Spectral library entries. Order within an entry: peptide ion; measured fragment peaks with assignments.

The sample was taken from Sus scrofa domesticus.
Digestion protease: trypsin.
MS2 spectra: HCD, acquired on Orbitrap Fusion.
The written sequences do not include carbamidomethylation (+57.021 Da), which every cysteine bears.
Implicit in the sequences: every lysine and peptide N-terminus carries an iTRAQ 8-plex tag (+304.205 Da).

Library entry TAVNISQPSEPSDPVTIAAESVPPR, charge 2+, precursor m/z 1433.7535
138.055|0.126 141.094|0.106 143.101|0.121 147.110|0.211 173.458|0.375
173.477|0.127 175.119|0.243(y_1) 200.418|0.051 201.180|0.134 203.185|0.160
212.140|0.105 219.191|0.140 274.634|0.102 305.210|0.127(cleaved tag) 317.174|0.097
322.389|0.090 339.238|0.092 352.198|0.108(y_3-NH3) 362.228|0.148 366.912|0.079
369.225|0.590(y_3) 388.246|0.329 404.277|0.225 406.255|0.428(b_1) 416.666|0.096
431.297|0.085 433.270|0.108 444.441|0.088 449.297|0.164(a_2) 451.316|0.110
459.281|0.164(b_2-H2O) 477.292|0.631(b_2) 498.225|0.084 517.362|0.093 548.366|0.202(a_3)
555.324|0.233(y_5) 576.361|0.764(b_3) 662.416|0.117(a_4) 690.405|1.000(b_4) 755.400|0.106(y_7)
775.496|0.178(a_5) 803.487|0.501(b_5) 817.426|0.093 826.439|0.135(y_8) 872.518|0.210(b_6-H2O)
873.503|0.163(b_6-NH3) 889.557|0.089 890.518|0.250(b_6) 896.586|0.096 907.538|0.134
933.923|0.088 990.589|0.110(a_7) 1000.564|0.182(b_7-H2O) 1018.584|0.362(b_7) 1040.552|0.087
1049.391|0.120 1115.716|0.097 1204.489|0.096 1236.692|0.953(y_12) 1253.455|0.099
1301.536|0.089 1385.472|0.085 1536.801|0.248 1791.521|0.108 1820.622|0.093
1848.938|0.119(y_18) 1849.941|0.216(y_18 13C) 1850.900|0.110 1880.870|0.095 1978.959|0.093
Confidence in the match: very high

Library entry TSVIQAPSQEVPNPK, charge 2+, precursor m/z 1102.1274
110.071|0.172 122.405|0.087 139.087|0.328 141.094|0.409 143.102|0.364
145.100|0.188 145.111|0.089 147.110|0.366 149.116|0.308 157.098|0.151
158.093|0.080 159.104|0.168 160.089|0.175 163.112|0.214 173.464|0.690
175.119|0.483 189.090|0.131 201.179|0.384 203.184|0.540 205.190|0.383
219.189|0.297 221.194|0.343 223.202|0.301 253.079|0.604 304.228|0.083
305.206|0.489 324.117|0.207 362.228|0.206 376.245|0.241 388.247|0.262
406.258|0.223(b_1) 418.294|0.172 423.186|0.110 440.274|0.079 442.197|0.090
451.312|0.407(y_1) 463.278|0.155 475.281|0.225(b_2-H2O) 488.286|0.189 493.290|0.242(b_2)
494.221|0.100 532.382|0.083 538.352|0.151 539.288|0.090 541.271|0.113
548.365|1.000(y_2) 549.375|0.114 557.369|0.128 558.360|0.103 564.370|0.171(a_3)
566.292|0.089 574.386|0.086 591.305|0.383 592.357|0.549(b_3) 609.389|0.093
616.275|0.079 680.422|0.112 701.879|0.114 704.423|0.173 705.439|0.413(b_4)
714.391|0.371 714.906|0.090 759.458|0.626(y_4) 760.472|0.165 767.518|0.083
798.857|0.083 804.997|0.076 827.483|0.225 832.504|0.091 833.497|0.580(b_5)
850.500|0.117 876.561|0.089 898.556|0.144 904.541|0.454(b_6) 926.530|0.078
932.541|0.086 1015.493|0.079 1026.520|0.083 1027.585|0.128 1030.635|0.098
1036.018|0.080 1055.565|0.080 1079.546|0.117 1081.552|0.108 1084.639|0.277
1090.068|0.263 1092.546|0.129 1093.062|0.205 1123.597|0.078 1165.655|0.093
1191.626|0.087 1299.732|0.081(y_9) 1300.733|0.151 1345.713|0.143(b_10) 1346.761|0.084
1434.189|0.086 1445.844|0.093 1596.814|0.080 1736.885|0.095 1900.014|0.093
Confidence in the match: very high

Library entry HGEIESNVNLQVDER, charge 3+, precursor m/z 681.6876
110.071|0.122(imm. H) 129.102|0.032 136.076|0.035 139.087|0.115 141.093|0.144
143.101|0.138 145.099|0.076 145.110|0.043 147.110|0.119 149.116|0.081
153.107|0.029 157.097|0.108 158.081|0.734 158.093|0.032(y_1-NH3) 159.104|0.112
160.088|0.080 161.111|0.076 162.094|0.050 163.111|0.068 170.101|0.044
173.469|0.050 175.119|0.208(y_1) 188.111|0.040 201.180|0.180 203.184|0.242
205.191|0.139 219.190|0.116 221.194|0.166 221.637|0.086(b_1++) 223.201|0.114
225.042|0.030 242.116|0.048 249.053|0.149 250.148|0.078(b_2++) 266.157|0.035
267.162|1.000 282.179|0.045 300.672|0.067 304.162|0.287(y_2) 304.224|0.030
305.207|0.174 313.151|0.088 314.669|0.274(b_3++) 319.188|0.034 323.218|0.031
333.166|0.032 334.142|0.039 357.214|0.054 362.139|0.052 371.211|0.083(b_4++)
376.244|0.208 404.278|0.044 414.269|0.034(a_1) 418.291|0.031 419.190|0.034(y_3)
434.253|0.050 435.732|0.100(b_5++) 442.266|0.109(b_1) 451.314|0.200 456.281|0.147
457.251|0.086 461.246|0.266 470.244|0.064(b_6-H2O++) 479.248|0.056(b_6++) 489.334|0.052
493.294|0.056 499.293|0.051(b_2) 518.254|0.053(y_4) 527.269|0.054(b_7-H2O++) 527.763|0.043(b_7-NH3++)
536.272|0.056(b_7++) 566.339|0.030 618.371|0.066 628.332|0.151(b_3) 633.293|0.032
646.313|0.098(y_5) 673.378|0.060 688.415|0.031 731.451|0.035 741.411|0.053(b_4)
746.384|0.057 759.403|0.087(y_6) 856.419|0.041(y_7-NH3) 870.467|0.050(b_5) 871.455|0.029
873.443|0.171(y_7) 875.427|0.096 889.556|0.048 903.504|0.048 988.506|0.107
1002.632|0.056 1059.550|0.286 1071.541|0.062(b_7) 1072.527|0.037 1143.569|0.042
1199.634|0.034 1215.627|0.038 1217.645|0.069 1219.637|0.032 1221.636|0.031
Confidence in the match: very high

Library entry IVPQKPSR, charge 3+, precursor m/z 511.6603
110.072|0.048 129.066|0.133 129.103|0.061 136.076|0.206 139.087|0.182
141.094|0.327 143.102|0.331 145.100|0.181 145.110|0.102 147.110|0.330
149.117|0.153 153.107|0.452 157.097|0.203 159.104|0.316 161.111|0.147
163.111|0.204 174.131|0.083 175.119|0.216(y_1) 181.061|0.061 185.056|0.133
185.165|0.119 199.071|0.050 201.179|0.556 203.184|0.608 205.191|0.305
215.121|0.053 217.082|0.053 219.190|0.368 221.194|0.370 223.201|0.191
226.083|0.049 226.118|0.102 227.066|0.091 231.110|0.057 240.098|0.183
244.094|0.072 245.075|0.086 245.122|0.058(y_2-NH3) 272.190|0.054 299.098|0.049
299.173|0.047 304.226|0.103 305.207|0.510 338.098|0.098 342.177|0.167(y_3-NH3)
354.142|0.051 355.125|0.085 359.204|0.329(y_3) 388.284|0.072 390.297|0.130(a_1)
406.255|0.082 418.292|0.817(b_1) 433.253|0.067 434.250|1.000 450.314|0.059
451.316|0.867 461.297|0.050 465.238|0.084 489.369|0.055(a_2) 494.242|0.066
500.298|0.048(y_6-NH3++) 508.809|0.713(y_6++) 517.361|0.346(b_2) 534.314|0.086 544.297|0.066
558.343|0.161(y_7++) 562.307|0.352 563.318|0.113 589.355|0.079 593.297|0.178
598.384|0.318 614.886|0.117 658.412|0.102(int(PQK)) 681.406|0.067 684.927|0.072
686.932|0.059 690.370|0.074 709.418|0.053 712.411|0.138 727.429|0.058
728.354|0.053 756.354|0.080 788.372|0.052 791.503|0.053(y_4) 805.396|0.229
811.477|0.056 842.449|0.054 868.495|0.048 870.511|0.085 874.522|0.052
919.565|0.051(y_5) 924.564|0.066 934.432|0.061 969.578|0.051 999.582|0.058(y_6-NH3)
1016.611|0.543(y_6) 1082.658|0.068 1115.677|0.112(y_7) 1125.662|0.083 1228.763|0.108
Confidence in the match: very high

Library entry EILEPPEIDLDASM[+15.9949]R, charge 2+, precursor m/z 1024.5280
132.839|0.018 139.087|0.028 141.094|0.062 143.102|0.045 145.100|0.014
145.111|0.027 147.110|0.083 149.117|0.039 157.096|0.016 158.093|0.012(y_1-NH3)
159.104|0.039 163.111|0.011 173.456|0.015 175.119|0.093(y_1) 199.108|0.012(int(EP-CO))
201.180|0.064 203.184|0.114 205.190|0.054 219.191|0.042 221.194|0.061
223.201|0.032 227.103|0.027(int(EP)) 232.140|0.029 241.130|0.018 258.157|0.020(y_2-CH4SO)
302.147|0.014 304.225|0.022 305.208|0.058 324.156|0.032(int(EPP)) 327.142|0.034
328.158|0.012 340.188|0.013(int(LEP)) 345.189|0.023 398.215|0.013 406.255|0.079(a_1)
409.246|0.013 416.226|0.363(y_4-CH4SO) 433.250|0.055 434.250|1.000(b_1) 437.244|0.028
451.317|0.014 455.214|0.016(int(PEID)) 480.224|0.102(y_4) 501.329|0.015 514.229|0.012
519.340|0.122(a_2) 529.326|0.015(b_2-H2O) 531.253|0.026(y_5-CH4SO) 546.339|0.042 547.335|0.481(b_2)
552.268|0.063 598.302|0.035(y_11-CH4SO++) 630.304|0.021(y_11++) 632.424|0.070(a_3) 644.337|0.244(y_6-CH4SO)
659.419|0.026 660.419|0.367(b_3) 665.346|0.018(int(PPEIDL)) 708.333|0.060(y_6) 752.382|0.015
759.365|0.028 761.466|0.097(a_4) 762.485|0.020 771.450|0.015(b_4-H2O) 780.376|0.065
788.461|0.027 789.461|0.570(b_4) 823.369|0.015(y_7) 851.418|0.014 872.446|0.060(y_8-CH4SO)
886.514|0.031(b_5) 936.440|0.015(y_8) 938.453|0.013 983.522|0.022 992.531|0.167(precursor-CH4SO++)
1001.490|0.024(y_9-CH4SO) 1038.519|0.011 1082.504|0.016 1098.543|0.081(y_10-CH4SO) 1135.570|0.016
1162.530|0.016(y_10) 1177.584|0.034 1178.576|0.053 1195.596|0.693(y_11-CH4SO) 1241.569|0.017(y_11-H2O)
1244.552|0.015 1259.594|0.111(y_11) 1306.627|0.045 1324.639|0.086(y_12-CH4SO) 1340.722|0.016(b_9)
1388.617|0.017(y_12) 1389.641|0.012 1437.722|0.106(y_13-CH4SO) 1501.699|0.016(y_13) 1502.731|0.015
1550.809|0.091(b_11-H2O) 1552.785|0.019 1661.829|0.018 1679.853|0.068 1743.867|0.012
Confidence in the match: very high